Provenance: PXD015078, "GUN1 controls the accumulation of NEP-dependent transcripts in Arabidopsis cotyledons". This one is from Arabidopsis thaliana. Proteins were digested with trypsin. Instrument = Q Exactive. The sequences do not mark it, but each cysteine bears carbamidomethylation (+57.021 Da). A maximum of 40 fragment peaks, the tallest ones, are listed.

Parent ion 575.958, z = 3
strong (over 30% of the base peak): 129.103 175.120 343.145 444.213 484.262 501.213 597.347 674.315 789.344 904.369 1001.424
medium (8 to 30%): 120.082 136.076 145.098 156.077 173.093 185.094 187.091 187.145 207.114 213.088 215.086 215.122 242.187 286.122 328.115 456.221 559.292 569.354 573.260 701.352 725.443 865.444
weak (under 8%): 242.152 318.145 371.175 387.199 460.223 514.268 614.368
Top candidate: no peptide assigned